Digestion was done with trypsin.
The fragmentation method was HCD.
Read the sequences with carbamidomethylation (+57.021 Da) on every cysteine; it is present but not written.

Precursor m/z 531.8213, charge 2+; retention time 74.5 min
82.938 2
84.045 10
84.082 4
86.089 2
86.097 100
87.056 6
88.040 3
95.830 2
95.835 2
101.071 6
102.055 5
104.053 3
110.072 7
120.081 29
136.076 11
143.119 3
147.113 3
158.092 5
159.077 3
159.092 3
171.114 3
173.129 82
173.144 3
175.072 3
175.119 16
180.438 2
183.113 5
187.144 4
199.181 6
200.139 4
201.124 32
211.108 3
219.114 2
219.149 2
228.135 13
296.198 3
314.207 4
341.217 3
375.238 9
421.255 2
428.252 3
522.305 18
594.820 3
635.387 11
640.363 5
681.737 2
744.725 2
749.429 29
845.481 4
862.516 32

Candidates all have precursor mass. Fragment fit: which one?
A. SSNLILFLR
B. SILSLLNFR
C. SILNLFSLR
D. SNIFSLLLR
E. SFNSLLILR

Pick C, SILNLFSLR. How many b and y ions does each candidate match? 2 for A, 5 for B, 9 for C, 1 for D and 1 for E.

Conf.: confident
Matched peaks: 86.097 imm. L/I, 87.056 imm. N, 120.081 imm. F, 158.092 y1-17, 173.129 a2, 175.119 y1, 183.113 b2-18, 200.139 int. LN-28, 201.124 b2, 228.135 int. LN, 296.198 b3-18, 314.207 b3, 341.217 int. ILN, 375.238 y3, 428.252 b4, 522.305 y4, 635.387 y5, 749.429 y6, 845.481 y7-17, 862.516 y7